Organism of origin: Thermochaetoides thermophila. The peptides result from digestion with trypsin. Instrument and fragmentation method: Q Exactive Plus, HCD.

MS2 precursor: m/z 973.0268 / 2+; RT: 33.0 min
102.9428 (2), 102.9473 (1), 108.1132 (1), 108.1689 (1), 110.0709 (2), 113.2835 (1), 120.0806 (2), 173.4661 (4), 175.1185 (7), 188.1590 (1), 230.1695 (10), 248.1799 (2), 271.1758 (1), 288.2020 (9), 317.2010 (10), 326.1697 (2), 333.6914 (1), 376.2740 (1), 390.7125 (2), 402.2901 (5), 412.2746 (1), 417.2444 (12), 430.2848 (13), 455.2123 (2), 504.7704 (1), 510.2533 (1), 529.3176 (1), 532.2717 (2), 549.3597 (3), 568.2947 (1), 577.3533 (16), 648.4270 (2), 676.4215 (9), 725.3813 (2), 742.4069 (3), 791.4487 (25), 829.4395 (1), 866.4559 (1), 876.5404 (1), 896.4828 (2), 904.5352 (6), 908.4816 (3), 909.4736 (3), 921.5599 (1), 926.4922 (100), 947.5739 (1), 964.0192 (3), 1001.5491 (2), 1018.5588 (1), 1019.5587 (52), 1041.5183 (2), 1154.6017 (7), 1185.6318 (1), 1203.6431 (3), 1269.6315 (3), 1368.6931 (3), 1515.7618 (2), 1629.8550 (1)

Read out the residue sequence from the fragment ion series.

The precursor sits at m/z 973.0268 with charge 2+, so the neutral mass is 1944.039 Da.

Start at 19.018 (water plus a proton) and follow the y series from the C-terminus:
y1 175.1185: +156.1007 = R
y2 288.2020: +113.0835 = L/I
y3 417.2444: +129.0424 = E
y4 532.2717: +115.0273 = D
y6 742.4069: +210.1352 = a mass that would fit L/I + P
y7 829.4395: +87.0326 = S
y8 926.4922: +97.0527 = P
y9 1041.5183: +115.0261 = D
y10 1154.6017: +113.0834 = L/I
y11 1269.6315: +115.0298 = D
y12 1368.6931: +99.0616 = V
y13 1515.7618: +147.0687 = F
Delta mass, final y ion to intact peptide (MH+): 429.28 = a mass that would fit L/I + S, or T + V, after taking off the terminal +229.16

b series, read from the N-terminus, starting from a proton (1.007):
b1 317.2010: +316.1937 = S with the terminal +229.16
b2 430.2848: +113.0838 = L/I
b3 577.3533: +147.0685 = F
b4 676.4215: +99.0682 = V
b5 791.4487: +115.0272 = D
b6 904.5352: +113.0865 = L/I
b7 1019.5587: +115.0235 = D
b9 1203.6431: +184.0844 = a mass that would fit P + S

So far the sequence reads [TMT6plex]-SLFVDLDPS{210.1352}DELR, with masses in place of the unread parts. L = Leu or Ile.

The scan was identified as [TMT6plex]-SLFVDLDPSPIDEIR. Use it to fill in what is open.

PI weighs 210.137, for the gap of 210.1352.
Calculated mass 1944.041 Da; observed 1944.039 Da.

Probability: 0.99
Fragment assignments: imm F at 120.0806; y1+ at 175.1185; cleaved tag at 230.1695; y2-NH3+ at 271.1758; y2+ at 288.2020; b1+ at 317.2010; internal-LDP at 326.1697; a2+ at 402.2901; b2-H2O+ at 412.2746; y3+ at 417.2444; b2+ at 430.2848; internal-PIDE at 455.2123; internal-PSPID at 510.2533; y4+ at 532.2717; a3+ at 549.3597; internal-PIDEI at 568.2947; b3+ at 577.3533; a4+ at 648.4270; b4+ at 676.4215; y6-NH3+ at 725.3813; y6+ at 742.4069; b5+ at 791.4487; y7+ at 829.4395; a6+ at 876.5404; b6+ at 904.5352; y8-H2O+ at 908.4816; y8-NH3+ at 909.4736; y8+ at 926.4922; prec-H2O++ at 964.0192; b7-H2O+ at 1001.5491; b7+ at 1019.5587; y9+ at 1041.5183; y10+ at 1154.6017; b9-H2O+ at 1185.6318; b9+ at 1203.6431; y11+ at 1269.6315; y12+ at 1368.6931; y13+ at 1515.7618